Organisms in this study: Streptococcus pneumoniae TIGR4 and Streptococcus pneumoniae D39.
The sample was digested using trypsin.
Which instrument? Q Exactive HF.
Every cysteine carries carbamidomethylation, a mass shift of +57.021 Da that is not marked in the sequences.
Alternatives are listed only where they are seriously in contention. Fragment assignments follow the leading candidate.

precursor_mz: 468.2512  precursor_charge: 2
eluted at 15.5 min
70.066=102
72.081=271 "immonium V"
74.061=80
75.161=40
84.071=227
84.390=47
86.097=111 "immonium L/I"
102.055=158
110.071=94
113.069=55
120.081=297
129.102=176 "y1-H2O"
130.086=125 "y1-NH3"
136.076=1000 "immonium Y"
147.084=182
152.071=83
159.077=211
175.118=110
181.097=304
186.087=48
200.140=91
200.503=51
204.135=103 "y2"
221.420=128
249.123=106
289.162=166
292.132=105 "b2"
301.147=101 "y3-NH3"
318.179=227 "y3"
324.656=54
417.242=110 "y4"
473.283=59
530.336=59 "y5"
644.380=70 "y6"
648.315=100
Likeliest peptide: YQNLVNGK
Chance of being right: 99%
Molecular formula: C41H66N12O13
Error: +0.7 ppm
From protein: NADP-dependent glyceraldehyde-3-phosphate dehydrogenase (gapN, A0A0H2ZNN4)
Protein positions: 4-11
Organism: Streptococcus pneumoniae
Residues the ladder does not order: Y1-Q2, G7-K8